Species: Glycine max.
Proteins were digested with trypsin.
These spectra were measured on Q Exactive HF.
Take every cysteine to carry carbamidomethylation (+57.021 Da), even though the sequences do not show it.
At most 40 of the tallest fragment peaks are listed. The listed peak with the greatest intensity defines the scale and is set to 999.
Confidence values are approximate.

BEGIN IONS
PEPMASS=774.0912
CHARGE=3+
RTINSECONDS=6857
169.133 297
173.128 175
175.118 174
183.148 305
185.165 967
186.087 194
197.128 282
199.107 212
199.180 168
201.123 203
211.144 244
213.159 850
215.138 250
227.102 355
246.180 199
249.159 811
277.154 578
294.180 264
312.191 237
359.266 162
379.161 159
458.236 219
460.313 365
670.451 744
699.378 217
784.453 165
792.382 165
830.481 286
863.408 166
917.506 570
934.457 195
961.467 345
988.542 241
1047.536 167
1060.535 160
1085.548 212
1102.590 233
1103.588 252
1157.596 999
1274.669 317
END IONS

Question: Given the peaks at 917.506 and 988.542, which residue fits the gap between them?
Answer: The interval measures 71.036 and matches alanine (A), residue mass 71.037.

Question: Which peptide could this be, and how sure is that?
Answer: VLLGSVTNYVTANASCPITIVK
Probability correct: 0.99

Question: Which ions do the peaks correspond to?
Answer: y_2 at 246.180 | y_3 at 359.266 | y_4 at 460.313 | y_6 at 670.451 | y_7 at 830.481 | y_8 at 917.506 | y_9 at 988.542 | y_10 at 1102.590 | y_12 at 1274.669 | b_2 at 213.159 | b_8 at 784.453 | y_10-NH3 at 1085.548 | a_2 at 185.165 | int VT-CO at 173.128 | int PI-CO at 183.148 | int AN at 186.087 | int IT-H2O at 197.128 | int VT at 201.123 | int PI at 211.144 | int IT at 215.138 | int PIT-H2O at 294.180 | int PIT at 312.191 | int TNY at 379.161 | y_10 isotope at 1103.588